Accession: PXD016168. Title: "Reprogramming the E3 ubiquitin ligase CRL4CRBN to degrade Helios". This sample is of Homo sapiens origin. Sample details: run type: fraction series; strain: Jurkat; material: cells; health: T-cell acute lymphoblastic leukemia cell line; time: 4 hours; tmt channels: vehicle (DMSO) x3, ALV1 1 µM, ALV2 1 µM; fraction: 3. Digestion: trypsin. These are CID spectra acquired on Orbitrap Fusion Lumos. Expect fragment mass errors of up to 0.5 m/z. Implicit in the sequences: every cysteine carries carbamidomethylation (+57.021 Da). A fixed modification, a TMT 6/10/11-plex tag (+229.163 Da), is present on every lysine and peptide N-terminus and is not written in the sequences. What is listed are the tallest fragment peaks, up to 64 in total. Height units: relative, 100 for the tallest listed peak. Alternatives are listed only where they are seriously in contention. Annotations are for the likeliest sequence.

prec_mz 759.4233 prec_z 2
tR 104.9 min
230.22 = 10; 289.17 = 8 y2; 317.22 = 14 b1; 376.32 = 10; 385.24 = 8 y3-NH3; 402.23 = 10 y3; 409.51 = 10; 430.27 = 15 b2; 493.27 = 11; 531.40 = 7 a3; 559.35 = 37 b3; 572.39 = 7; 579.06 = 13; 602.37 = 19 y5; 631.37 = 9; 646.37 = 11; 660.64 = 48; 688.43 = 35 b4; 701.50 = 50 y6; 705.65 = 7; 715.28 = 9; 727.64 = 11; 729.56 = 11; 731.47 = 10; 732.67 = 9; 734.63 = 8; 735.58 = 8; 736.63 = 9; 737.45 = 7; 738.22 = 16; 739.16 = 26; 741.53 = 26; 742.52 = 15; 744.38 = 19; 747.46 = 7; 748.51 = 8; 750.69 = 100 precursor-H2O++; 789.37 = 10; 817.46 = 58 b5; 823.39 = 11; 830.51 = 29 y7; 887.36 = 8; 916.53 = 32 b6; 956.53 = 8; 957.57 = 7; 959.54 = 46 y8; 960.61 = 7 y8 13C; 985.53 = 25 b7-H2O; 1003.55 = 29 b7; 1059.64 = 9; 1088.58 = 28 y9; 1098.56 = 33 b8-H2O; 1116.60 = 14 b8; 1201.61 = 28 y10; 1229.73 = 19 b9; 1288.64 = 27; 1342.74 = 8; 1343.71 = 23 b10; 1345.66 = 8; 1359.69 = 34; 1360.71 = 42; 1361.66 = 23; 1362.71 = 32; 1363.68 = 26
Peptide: SLEEEVSILNR
How sure: 0.99
Not ruled out: none
Molecular formula: C62[13C]4H113N16[15N]O23; Calculated monoisotopic mass: 1516.8300 Da; Matched intensity: 53%; Backbone bonds with an ion: 10 of 10; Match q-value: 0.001; Source protein: Nuclear mitotic apparatus protein 1 (NUMA1, Q14980); Position in protein: 1229-1239; Protein's organism: Homo sapiens